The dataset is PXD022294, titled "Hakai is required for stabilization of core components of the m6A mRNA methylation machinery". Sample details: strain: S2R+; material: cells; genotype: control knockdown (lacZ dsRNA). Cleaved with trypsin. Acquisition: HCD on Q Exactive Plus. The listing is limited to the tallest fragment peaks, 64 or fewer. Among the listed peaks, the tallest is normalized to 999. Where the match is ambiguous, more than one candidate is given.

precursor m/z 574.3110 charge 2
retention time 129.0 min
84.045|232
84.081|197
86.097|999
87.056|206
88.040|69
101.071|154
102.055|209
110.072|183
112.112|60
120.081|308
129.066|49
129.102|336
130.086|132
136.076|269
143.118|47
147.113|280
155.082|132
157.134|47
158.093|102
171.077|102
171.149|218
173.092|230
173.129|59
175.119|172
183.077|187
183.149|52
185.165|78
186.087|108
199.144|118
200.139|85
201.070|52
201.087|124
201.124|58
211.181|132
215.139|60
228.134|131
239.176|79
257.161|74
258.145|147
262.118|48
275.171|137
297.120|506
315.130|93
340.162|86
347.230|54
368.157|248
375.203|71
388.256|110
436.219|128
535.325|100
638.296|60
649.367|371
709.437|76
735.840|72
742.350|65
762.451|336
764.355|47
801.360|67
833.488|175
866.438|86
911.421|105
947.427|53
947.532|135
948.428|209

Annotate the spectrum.
imm(E-H2O) (84.045); imm(K-NH3) (84.081); imm(L/I) (86.097); imm(N) (87.056); imm(Q) (101.071); a1 (102.055); imm(F) (120.081); y1-H2O (129.102); y1-NH3 (130.086); y1 (147.113); int AN-CO (158.093); a2 (173.092); b2-H2O (183.077); int AN (186.087); int LN-CO (200.139); b2 (201.087); int LN (228.134); y2-H2O (257.161); y2-NH3 (258.145); int NF (262.118); y2 (275.171); b3-H2O (297.120); b3 (315.130); b4-H2O (368.157); int LNF (375.203); y3 (388.256); y4 (535.325); y5 (649.367); b7-H2O (742.350); y6 (762.451); y7 (833.488); y8 (947.532)

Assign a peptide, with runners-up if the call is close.
- EANALNFLQK - 99%

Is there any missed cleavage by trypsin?
No.